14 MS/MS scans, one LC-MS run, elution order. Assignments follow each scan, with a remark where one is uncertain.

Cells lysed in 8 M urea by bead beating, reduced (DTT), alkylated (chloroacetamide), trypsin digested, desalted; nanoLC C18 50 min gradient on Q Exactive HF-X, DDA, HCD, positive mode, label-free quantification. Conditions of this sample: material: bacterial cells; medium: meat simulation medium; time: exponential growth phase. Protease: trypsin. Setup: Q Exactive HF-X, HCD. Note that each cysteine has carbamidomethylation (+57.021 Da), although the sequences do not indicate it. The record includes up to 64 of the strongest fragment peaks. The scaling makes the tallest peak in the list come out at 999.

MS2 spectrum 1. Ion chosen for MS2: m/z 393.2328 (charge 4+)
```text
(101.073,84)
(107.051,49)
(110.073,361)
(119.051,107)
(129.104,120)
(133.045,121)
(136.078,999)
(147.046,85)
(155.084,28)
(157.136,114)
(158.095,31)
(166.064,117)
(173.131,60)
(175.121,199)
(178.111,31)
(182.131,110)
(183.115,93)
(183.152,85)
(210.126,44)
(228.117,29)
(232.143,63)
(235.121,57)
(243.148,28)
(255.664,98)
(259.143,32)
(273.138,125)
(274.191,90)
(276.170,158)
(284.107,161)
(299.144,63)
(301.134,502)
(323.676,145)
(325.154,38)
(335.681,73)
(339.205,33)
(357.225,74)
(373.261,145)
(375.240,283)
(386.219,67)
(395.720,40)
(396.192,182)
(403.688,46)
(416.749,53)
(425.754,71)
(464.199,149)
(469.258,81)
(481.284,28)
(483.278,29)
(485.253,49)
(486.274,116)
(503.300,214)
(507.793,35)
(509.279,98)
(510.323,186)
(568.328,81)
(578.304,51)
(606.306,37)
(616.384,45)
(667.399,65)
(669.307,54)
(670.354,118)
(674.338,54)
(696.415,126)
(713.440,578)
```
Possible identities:
1) ALKDQPHIVVGT(-h2o)PGR (35%)
Fragment matches: 175.121 = y1; 232.143 = y2; 469.258 = y5; 568.328 = y6; 667.399 = y7; 395.720 = b7++; 158.095 = y1-NH3; 157.136 = a2; 101.073 = immonium Q; 110.073 = immonium H

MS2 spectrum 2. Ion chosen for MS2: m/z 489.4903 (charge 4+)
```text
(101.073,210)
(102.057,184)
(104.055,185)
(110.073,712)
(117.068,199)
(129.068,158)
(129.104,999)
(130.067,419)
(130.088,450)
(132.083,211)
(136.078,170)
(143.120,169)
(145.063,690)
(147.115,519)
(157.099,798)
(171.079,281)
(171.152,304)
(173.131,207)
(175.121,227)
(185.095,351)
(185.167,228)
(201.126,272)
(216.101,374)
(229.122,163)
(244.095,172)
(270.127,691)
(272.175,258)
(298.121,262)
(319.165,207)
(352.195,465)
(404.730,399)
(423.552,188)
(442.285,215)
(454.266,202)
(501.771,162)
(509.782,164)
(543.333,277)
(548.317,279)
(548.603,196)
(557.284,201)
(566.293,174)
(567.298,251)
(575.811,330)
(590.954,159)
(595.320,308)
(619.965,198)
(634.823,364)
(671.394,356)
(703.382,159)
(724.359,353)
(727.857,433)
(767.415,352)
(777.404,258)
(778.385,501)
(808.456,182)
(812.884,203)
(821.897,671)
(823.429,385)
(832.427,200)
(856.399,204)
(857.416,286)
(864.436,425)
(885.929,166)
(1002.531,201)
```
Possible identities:
1) PSGASTGEHEAVELRDGDK (99%)
Intensity explained: 46%
Fragment matches: 147.115 = y1; 319.165 = y3; 703.382 = y6; 352.195 = y6++; 832.427 = y7; 1002.531 = y9; 501.771 = y9++; 566.293 = y10++; 634.823 = y11++; 423.552 = y11+++; 727.857 = y13++; 778.385 = y14++; 821.897 = y15++; 857.416 = y16++; 885.929 = y17++; 590.954 = y17+++; 619.965 = y18+++; 185.095 = b2; 129.104 = y1-H2O; 130.088 = y1-NH3; 557.284 = y10-H2O++; 157.099 = a2; 216.101 = int. SGA; 102.057 = immonium E; 110.073 = immonium H

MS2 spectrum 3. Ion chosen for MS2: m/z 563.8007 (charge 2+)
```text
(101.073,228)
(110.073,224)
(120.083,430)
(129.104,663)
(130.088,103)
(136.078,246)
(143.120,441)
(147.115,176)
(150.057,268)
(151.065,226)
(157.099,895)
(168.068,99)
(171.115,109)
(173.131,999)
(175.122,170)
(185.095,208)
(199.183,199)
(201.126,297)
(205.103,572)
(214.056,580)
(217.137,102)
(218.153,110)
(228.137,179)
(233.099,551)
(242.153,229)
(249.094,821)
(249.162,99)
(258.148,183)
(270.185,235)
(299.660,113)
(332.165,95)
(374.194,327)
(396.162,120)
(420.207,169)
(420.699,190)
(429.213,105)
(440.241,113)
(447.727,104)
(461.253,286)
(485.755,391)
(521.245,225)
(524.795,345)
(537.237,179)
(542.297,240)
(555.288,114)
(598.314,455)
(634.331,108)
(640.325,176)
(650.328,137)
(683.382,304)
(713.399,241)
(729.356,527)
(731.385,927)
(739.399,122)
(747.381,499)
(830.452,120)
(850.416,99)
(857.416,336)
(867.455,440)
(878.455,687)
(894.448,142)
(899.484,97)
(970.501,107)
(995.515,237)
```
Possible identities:
1) (carb)-ILQMHANTR (85%)
Intensity explained: 28%
Fragment matches: 175.122 = y1; 461.253 = y4; 598.314 = y5; 299.660 = y5++; 729.356 = y6; 857.416 = y7; 429.213 = y7++; 970.501 = y8; 485.755 = y8++; 157.099 = b1; 270.185 = b2; 420.207 = y7-H2O++; 420.699 = y7-NH3++; 129.104 = a1; 555.288 = precursor-NH3++; 101.073 = immonium Q; 110.073 = immonium H

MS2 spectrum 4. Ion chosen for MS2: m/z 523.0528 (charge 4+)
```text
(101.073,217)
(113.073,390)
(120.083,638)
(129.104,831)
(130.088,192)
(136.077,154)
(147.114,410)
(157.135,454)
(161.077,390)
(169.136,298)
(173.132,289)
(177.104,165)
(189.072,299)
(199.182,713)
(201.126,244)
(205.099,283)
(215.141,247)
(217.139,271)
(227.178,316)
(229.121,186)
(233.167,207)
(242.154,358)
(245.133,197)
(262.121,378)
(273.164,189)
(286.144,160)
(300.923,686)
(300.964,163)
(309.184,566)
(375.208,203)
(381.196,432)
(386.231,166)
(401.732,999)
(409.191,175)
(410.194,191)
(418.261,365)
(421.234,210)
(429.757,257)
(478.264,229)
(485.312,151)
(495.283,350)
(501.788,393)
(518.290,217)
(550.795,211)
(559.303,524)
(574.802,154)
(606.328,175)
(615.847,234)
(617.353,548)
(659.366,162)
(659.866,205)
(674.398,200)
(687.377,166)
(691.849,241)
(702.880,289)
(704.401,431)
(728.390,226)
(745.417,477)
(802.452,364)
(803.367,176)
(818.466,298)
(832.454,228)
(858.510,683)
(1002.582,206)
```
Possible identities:
1) ILKDLTSSIDGLQNSEVKK picked at isotope +1 (99%)
Intensity explained: 37%
Fragment matches: 147.114 = y1; 704.401 = y6; 832.454 = y7; 1002.582 = y9; 501.788 = y9++; 559.303 = y10++; 615.847 = y11++; 659.366 = y12++; 702.880 = y13++; 227.178 = b2; 858.510 = b8; 429.757 = b8++; 129.104 = y1-H2O; 130.088 = y1-NH3; 485.312 = y4-H2O; 687.377 = y6-NH3; 550.795 = y10-NH3++; 169.136 = b3-H2O++; 199.182 = a2; 518.290 = precursor-H2O++++; 286.144 = int. IDG; 101.073 = immonium Q; 659.866 = y12++ isotope

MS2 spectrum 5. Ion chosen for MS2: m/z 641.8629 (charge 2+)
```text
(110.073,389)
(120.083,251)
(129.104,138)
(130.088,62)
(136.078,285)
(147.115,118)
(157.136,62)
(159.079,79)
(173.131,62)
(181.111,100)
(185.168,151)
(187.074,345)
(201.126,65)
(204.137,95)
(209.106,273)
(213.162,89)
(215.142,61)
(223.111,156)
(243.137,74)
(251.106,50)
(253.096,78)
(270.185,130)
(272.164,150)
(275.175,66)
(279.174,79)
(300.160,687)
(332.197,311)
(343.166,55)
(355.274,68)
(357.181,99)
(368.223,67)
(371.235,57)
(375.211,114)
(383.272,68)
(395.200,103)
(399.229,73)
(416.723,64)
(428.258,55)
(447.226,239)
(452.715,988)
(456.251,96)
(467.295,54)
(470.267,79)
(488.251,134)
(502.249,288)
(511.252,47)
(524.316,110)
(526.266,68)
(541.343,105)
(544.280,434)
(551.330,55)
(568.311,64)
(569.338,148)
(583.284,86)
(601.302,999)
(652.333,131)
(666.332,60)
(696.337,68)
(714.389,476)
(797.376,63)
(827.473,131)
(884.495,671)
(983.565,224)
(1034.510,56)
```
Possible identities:
1) GEIVGLLGPN(deam)GAGK (99%)
Intensity explained: 58%
Fragment matches: 147.115 = y1; 204.137 = y2; 275.175 = y3; 332.197 = y4; 447.226 = y5; 544.280 = y6; 601.302 = y7; 714.389 = y8; 827.473 = y9; 884.495 = y10; 983.565 = y11; 187.074 = b2; 300.160 = b3; 399.229 = b4; 456.251 = b5; 569.338 = b6; 129.104 = y1-H2O; 130.088 = y1-NH3; 551.330 = b6-H2O; 159.079 = a2; 272.164 = a3; 371.235 = a4; 428.258 = a5; 541.343 = a6; 185.168 = int. IV-CO; 213.162 = int. IV; 215.142 = int. EI-CO; 243.137 = int. EI; 270.185 = int. IVG; 383.272 = int. IVGL

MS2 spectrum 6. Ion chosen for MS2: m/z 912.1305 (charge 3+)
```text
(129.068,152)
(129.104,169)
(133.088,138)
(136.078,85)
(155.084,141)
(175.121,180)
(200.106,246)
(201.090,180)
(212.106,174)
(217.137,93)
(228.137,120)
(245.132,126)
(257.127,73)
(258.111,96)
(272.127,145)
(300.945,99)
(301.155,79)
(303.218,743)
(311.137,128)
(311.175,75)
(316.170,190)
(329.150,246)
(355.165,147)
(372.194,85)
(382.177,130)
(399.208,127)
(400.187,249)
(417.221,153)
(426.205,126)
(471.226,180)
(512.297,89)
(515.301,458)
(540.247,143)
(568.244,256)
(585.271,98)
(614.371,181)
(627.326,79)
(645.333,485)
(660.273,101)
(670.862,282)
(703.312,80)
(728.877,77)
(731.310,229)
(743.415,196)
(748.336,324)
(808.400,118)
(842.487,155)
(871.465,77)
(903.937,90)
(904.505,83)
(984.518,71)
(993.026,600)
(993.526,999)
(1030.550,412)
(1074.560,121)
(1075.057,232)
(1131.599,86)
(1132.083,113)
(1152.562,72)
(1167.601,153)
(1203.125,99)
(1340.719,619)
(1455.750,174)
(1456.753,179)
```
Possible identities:
1) AGAEAANYPFATIDPNVGMVEVPDKR picked at isotope +2 (99%)
Intensity explained: 81%
Fragment matches: 175.121 = y1; 303.218 = y2; 515.301 = y4; 614.371 = y5; 743.415 = y6; 842.487 = y7; 1030.550 = y9; 1340.719 = y12; 670.862 = y12++; 1455.750 = y13; 993.026 = y18++; 1074.560 = y19++; 129.068 = b2; 200.106 = b3; 329.150 = b4; 400.187 = b5; 471.226 = b6; 585.271 = b7; 748.336 = b8; 984.518 = y18-NH3++; 311.137 = b4-H2O; 382.177 = b5-H2O; 568.244 = b7-NH3; 731.310 = b8-NH3; 301.155 = a4; 372.194 = a5; 201.090 = int. AE; 212.106 = int. PN; 217.137 = int. PF-CO; 245.132 = int. PF; 257.127 = int. AAN; 258.111 = int. GAE; 272.127 = int. AEA; 311.175 = int. PNV; 316.170 = int. PFA; 417.221 = int. PFAT; 426.205 = int. DPNV; 645.333 = int. PFATID; 136.078 = immonium Y; 993.526 = y18++ isotope; 1075.057 = y19++ isotope; 1456.753 = y13 isotope

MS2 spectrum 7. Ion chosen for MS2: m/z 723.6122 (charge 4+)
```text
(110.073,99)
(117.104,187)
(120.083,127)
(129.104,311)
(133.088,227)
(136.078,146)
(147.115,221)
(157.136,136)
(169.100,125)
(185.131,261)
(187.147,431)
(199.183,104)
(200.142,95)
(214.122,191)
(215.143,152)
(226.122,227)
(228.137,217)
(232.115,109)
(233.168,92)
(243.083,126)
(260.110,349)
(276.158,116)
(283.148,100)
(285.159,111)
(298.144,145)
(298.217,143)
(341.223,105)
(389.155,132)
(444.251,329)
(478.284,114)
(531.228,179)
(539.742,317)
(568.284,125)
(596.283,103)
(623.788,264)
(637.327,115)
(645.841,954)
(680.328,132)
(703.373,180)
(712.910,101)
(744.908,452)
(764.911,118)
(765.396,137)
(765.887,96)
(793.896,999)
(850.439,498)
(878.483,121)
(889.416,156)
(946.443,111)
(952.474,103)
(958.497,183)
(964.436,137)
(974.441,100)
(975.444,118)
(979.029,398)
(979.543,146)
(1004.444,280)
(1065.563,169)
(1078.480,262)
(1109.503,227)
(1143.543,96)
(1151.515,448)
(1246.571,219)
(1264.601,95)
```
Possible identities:
1) VCEFKNDANLLGAVIHYQEMNPAEK picked at isotope +1 (99%)
Intensity explained: 44%
Fragment matches: 147.115 = y1; 276.158 = y2; 444.251 = y4; 946.443 = y8; 1109.503 = y9; 1246.571 = y10; 623.788 = y10++; 680.328 = y11++; 793.896 = y14++; 850.439 = y15++; 260.110 = b2; 389.155 = b3; 964.436 = b8; 1078.480 = b9; 539.742 = b9++; 596.283 = b10++; 129.104 = y1-H2O; 531.228 = b9-NH3++; 232.115 = a2; 228.137 = int. GAV; 298.144 = int. PAE; 341.223 = int. NLL; 110.073 = immonium H; 120.083 = immonium F; 136.078 = immonium Y

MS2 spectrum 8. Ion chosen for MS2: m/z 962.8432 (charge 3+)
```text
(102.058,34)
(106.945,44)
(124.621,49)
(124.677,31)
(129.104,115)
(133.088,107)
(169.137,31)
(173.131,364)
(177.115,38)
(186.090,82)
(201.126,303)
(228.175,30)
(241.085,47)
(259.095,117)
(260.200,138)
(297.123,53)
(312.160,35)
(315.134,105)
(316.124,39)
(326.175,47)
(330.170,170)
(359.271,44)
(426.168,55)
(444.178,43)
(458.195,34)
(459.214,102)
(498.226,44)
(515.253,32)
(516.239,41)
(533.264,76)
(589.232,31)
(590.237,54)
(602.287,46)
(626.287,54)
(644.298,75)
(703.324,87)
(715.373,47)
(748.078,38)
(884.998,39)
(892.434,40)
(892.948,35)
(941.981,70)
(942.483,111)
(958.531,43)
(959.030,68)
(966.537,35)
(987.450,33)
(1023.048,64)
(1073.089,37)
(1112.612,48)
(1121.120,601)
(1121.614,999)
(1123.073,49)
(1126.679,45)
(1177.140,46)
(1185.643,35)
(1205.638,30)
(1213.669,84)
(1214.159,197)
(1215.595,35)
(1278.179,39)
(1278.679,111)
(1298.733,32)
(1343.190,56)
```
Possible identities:
1) TLDEGQPVEFEIVEGN(deam)RGAQAANVVKL picked at isotope +2 (75%)
2) TLDEGQPVEFEIVEGNRGAQAAN(deam)VVKL picked at isotope +2 (10%)
Fragment matches for the leading candidate: 260.200 = y2; 359.271 = y3; 1126.679 = y11; 1298.733 = y13; 884.998 = y17++; 958.531 = y18++; 1023.048 = y19++; 1121.120 = y21++; 1213.669 = y23++; 1278.179 = y24++; 330.170 = b3; 459.214 = b4; 516.239 = b5; 644.298 = b6; 1112.612 = y21-NH3++; 312.160 = b3-H2O; 498.226 = b5-H2O; 626.287 = b6-H2O; 959.030 = y18++ isotope; 1121.614 = y21++ isotope; 1278.679 = y24++ isotope

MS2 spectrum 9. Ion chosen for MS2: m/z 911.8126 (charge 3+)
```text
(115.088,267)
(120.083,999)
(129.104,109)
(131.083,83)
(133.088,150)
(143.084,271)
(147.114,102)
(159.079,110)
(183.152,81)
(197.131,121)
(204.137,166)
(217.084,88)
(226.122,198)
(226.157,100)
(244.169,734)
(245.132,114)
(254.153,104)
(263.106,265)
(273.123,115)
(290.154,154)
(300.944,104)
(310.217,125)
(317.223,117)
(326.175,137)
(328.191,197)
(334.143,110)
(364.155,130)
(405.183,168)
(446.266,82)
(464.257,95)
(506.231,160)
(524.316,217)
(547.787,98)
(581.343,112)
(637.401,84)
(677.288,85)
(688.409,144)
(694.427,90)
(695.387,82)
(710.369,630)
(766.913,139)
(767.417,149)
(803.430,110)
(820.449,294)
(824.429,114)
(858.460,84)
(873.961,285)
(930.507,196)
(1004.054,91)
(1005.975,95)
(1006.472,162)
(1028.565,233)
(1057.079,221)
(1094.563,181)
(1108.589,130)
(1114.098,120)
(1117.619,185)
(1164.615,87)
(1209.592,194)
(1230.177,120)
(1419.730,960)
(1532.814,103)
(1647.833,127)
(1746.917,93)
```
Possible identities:
1) AAFDTNGPVIVDIPIDYQDNKELGK picked at isotope +1 (99%)
Intensity explained: 72%
Fragment matches: 147.114 = y1; 204.137 = y2; 317.223 = y3; 446.266 = y4; 688.409 = y6; 803.430 = y7; 1094.563 = y9; 547.787 = y9++; 1209.592 = y10; 1419.730 = y12; 710.369 = y12++; 1532.814 = y13; 766.913 = y13++; 1647.833 = y14; 824.429 = y14++; 1746.917 = y15; 873.961 = y15++; 930.507 = y16++; 1028.565 = y18++; 1057.079 = y19++; 1114.098 = y20++; 1164.615 = y21++; 143.084 = b2; 290.154 = b3; 405.183 = b4; 506.231 = b5; 129.104 = y1-H2O; 115.088 = a2; 197.131 = int. PV; 217.084 = int. DT; 254.153 = int. GPV; 263.106 = int. FD; 273.123 = int. TNG; 310.217 = int. PVI; 326.175 = int. DIP; 328.191 = int. IVD; 334.143 = int. AFD; 364.155 = int. FDT; 524.316 = int. PVIVD; 637.401 = int. PVIVDI; 120.083 = immonium F; 767.417 = y13++ isotope

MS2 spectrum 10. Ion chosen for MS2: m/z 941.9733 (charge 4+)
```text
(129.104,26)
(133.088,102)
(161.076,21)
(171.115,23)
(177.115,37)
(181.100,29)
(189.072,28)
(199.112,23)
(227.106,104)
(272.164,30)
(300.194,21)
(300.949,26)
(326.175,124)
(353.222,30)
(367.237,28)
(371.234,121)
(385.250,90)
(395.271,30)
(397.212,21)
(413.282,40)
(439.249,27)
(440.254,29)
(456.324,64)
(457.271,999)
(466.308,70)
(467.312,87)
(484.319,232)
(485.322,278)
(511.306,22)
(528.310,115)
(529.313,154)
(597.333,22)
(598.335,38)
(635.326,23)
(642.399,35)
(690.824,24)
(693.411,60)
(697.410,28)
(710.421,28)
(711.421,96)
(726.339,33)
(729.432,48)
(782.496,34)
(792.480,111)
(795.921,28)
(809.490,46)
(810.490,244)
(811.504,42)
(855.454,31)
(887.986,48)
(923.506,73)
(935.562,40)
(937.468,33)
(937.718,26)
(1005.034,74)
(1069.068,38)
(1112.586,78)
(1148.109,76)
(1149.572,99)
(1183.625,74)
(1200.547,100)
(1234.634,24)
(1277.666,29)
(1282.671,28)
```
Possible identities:
1) GMIDVASHSTSNPTAASQYAAIEALKGSQEIVETMR picked at isotope +1 (85%)
Intensity explained: 20%
Fragment matches: 635.326 = y5; 1149.572 = y10; 1277.666 = y11; 795.921 = y14++; 887.986 = y16++; 923.506 = y17++; 1005.034 = y18++; 1069.068 = y19++; 1112.586 = y20++; 1148.109 = y21++; 1183.625 = y22++; 1282.671 = y24++; 855.454 = y24+++; 189.072 = b2; 1200.547 = b12; 690.824 = b14-H2O++; 726.339 = b15-H2O++; 161.076 = a2; 937.468 = precursor-NH3++++; 937.718 = precursor-NH3++++ isotope

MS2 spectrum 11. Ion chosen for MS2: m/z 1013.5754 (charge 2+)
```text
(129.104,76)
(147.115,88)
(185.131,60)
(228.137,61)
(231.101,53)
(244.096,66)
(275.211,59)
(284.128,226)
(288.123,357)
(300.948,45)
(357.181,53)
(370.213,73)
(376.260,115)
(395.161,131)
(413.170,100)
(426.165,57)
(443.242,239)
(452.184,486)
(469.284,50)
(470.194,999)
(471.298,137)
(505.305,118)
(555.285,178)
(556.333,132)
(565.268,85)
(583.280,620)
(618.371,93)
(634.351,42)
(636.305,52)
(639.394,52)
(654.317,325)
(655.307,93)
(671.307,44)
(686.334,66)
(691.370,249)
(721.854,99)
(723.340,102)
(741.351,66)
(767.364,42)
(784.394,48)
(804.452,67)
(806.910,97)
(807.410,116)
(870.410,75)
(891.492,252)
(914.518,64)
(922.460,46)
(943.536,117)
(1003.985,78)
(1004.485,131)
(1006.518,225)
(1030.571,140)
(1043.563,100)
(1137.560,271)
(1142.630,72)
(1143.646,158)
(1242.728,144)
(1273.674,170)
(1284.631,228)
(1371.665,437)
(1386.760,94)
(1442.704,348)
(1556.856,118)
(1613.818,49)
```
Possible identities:
1) ALGQVGLIMVESTAVLPNGR picked at isotope +1 (90%)
Intensity explained: 13%
Fragment matches: 443.242 = y4; 556.333 = y5; 914.518 = y9; 1043.563 = y10; 1142.630 = y11; 1273.674 = y12; 1386.760 = y13; 1556.856 = y15; 185.131 = b2; 370.213 = b4; 469.284 = b5; 639.394 = b7

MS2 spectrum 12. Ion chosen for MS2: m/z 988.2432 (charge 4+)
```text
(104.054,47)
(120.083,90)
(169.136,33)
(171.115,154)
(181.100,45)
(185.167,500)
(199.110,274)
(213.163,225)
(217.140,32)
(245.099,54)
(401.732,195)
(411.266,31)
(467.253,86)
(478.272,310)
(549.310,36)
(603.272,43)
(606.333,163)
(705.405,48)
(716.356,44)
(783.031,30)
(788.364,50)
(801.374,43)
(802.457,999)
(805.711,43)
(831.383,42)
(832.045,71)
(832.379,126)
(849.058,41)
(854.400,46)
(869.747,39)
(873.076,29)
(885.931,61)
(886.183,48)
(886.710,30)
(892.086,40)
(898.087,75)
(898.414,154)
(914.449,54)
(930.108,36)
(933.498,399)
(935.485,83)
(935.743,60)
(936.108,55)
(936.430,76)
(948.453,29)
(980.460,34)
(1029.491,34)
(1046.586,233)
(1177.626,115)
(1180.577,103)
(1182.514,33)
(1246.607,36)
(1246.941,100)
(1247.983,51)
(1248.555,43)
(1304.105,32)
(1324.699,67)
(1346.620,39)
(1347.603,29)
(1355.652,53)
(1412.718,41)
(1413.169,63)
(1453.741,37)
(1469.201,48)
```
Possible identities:
1) VLPTPM(ox)MNIINGGSHADN(deam)KVDFQEFMIMPVGAPSFK (20%)
2) VLPTPM(ox)MNIIN(deam)GGSHADNKVDFQEFMIMPVGAPSFK (20%)
3) VLPTPMM(ox)NIIN(deam)GGSHADNKVDFQEFMIMPVGAPSFK (15%)
These differ only in where the modification sits.
Fragment matches for the leading candidate: 478.272 = y4; 549.310 = y5; 606.333 = y6; 705.405 = y7; 802.457 = y8; 401.732 = y8++; 933.498 = y9; 467.253 = y9++; 1046.586 = y10; 1177.626 = y11; 1324.699 = y12; 1453.741 = y13; 1355.652 = y25++; 1180.577 = y32+++; 1246.607 = y34+++; 213.163 = b2; 411.266 = b4; 185.167 = a2; 171.115 = int. PT-CO; 181.100 = int. PT-H2O; 199.110 = int. PT; 245.099 = int. PM(ox); 603.272 = int. PM(ox)MNI; 716.356 = int. PM(ox)MNII; 104.054 = immonium M; 120.083 = immonium F; 1246.941 = y34+++ isotope

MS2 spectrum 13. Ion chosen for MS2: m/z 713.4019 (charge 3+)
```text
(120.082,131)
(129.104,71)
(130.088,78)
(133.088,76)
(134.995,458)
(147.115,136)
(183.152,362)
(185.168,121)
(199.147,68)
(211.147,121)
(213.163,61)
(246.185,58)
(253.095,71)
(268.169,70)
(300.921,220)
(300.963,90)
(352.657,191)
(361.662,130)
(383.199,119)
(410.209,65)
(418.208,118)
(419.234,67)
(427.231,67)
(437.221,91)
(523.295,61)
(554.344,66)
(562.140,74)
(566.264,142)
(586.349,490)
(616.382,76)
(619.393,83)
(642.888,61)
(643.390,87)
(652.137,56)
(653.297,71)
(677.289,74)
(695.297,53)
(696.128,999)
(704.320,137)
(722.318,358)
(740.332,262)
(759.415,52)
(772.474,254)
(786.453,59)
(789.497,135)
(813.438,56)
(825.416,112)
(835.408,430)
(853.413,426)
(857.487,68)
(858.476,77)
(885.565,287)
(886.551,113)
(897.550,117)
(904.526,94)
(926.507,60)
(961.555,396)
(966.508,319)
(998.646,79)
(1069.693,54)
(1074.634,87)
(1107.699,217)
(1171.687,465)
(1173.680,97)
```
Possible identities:
1) HDALESSILPLGDGLLM(ox)IVK picked at isotope +1 (99%)
Intensity explained: 59%
Fragment matches: 147.115 = y1; 246.185 = y2; 619.393 = y5; 789.497 = y7; 904.526 = y8; 961.555 = y9; 1074.634 = y10; 1171.687 = y11; 586.349 = y11++; 642.888 = y12++; 253.095 = b2; 437.221 = b4; 566.264 = b5; 653.297 = b6; 740.332 = b7; 853.413 = b8; 966.508 = b9; 129.104 = y1-H2O; 130.088 = y1-NH3; 772.474 = y7-NH3; 897.550 = y9-CH4SO; 722.318 = b7-H2O; 361.662 = b7-H2O++; 835.408 = b8-H2O; 418.208 = b8-H2O++; 825.416 = a8; 183.152 = int. LP-CO; 185.168 = int. IV-CO; 211.147 = int. LP; 213.163 = int. IV; 268.169 = int. PLG; 383.199 = int. PLGD; 643.390 = y12++ isotope

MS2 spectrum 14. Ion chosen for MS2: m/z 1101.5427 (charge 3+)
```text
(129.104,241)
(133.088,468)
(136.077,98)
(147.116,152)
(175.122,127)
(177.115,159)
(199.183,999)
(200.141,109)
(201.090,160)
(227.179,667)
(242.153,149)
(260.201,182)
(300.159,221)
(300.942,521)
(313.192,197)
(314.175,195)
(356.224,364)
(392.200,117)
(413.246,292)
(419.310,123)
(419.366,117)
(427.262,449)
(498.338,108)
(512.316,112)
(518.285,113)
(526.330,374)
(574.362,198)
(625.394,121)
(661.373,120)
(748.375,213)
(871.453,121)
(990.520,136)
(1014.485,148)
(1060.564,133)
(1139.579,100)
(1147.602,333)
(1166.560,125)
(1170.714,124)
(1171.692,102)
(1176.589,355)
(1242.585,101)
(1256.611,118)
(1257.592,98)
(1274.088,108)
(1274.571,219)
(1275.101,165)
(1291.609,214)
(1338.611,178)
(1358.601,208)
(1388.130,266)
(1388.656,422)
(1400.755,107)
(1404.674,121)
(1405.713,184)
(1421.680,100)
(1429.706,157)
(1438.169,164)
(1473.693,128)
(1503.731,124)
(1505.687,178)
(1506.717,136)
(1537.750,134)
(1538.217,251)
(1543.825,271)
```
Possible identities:
1) LIEAVVETDEDLMM(ox)KYLDGEEITEEELK picked at isotope +2 (50%)
2) LIEAVVETDEDLM(ox)MKYLDGEEITEEELK picked at isotope +2 (40%)
These differ only in where the modification sits.
Fragment matches for the leading candidate: 147.116 = y1; 260.201 = y2; 518.285 = y4; 748.375 = y6; 990.520 = y8; 1176.589 = y10; 1291.609 = y11; 1404.674 = y12; 1274.088 = y21++; 1338.611 = y22++; 1388.130 = y23++; 1537.750 = y26++; 227.179 = b2; 356.224 = b3; 427.262 = b4; 526.330 = b5; 625.394 = b6; 129.104 = y1-H2O; 1274.571 = y11-NH3; 199.183 = a2; 498.338 = a5; 300.159 = int. EAV; 314.175 = int. IEA; 413.246 = int. IEAV; 136.077 = immonium Y